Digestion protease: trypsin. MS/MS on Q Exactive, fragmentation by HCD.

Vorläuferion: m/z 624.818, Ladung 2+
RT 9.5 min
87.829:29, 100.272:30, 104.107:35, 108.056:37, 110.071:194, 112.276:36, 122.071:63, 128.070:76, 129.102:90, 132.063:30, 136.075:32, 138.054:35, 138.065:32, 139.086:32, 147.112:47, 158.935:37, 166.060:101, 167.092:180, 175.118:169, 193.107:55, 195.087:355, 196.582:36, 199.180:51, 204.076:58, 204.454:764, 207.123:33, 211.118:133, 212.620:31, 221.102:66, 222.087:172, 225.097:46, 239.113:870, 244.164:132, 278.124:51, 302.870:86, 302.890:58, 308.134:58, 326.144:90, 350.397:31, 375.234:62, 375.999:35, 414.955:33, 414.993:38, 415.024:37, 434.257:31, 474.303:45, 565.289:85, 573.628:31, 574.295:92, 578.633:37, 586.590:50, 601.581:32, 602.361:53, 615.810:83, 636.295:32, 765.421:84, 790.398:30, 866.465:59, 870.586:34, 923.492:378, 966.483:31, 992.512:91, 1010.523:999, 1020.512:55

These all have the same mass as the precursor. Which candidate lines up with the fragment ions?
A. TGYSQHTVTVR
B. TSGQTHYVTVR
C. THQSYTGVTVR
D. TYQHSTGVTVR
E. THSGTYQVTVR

E: THSGTYQVTVR.

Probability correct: 99%
Peak labels: 110.071 immonium H | 136.075 immonium Y | 175.118 y1 | 211.118 a2 | 221.102 b2-H2O | 225.097 int HS | 239.113 b2 | 308.134 b3-H2O | 326.144 b3 | 375.234 y3 | 474.303 y4 | 565.289 y10-H2O(2+) | 574.295 y10(2+) | 602.361 y5 | 615.810 p-H2O(2+) | 765.421 y6 | 866.465 y7 | 923.492 y8 | 992.512 y9-H2O | 1010.523 y9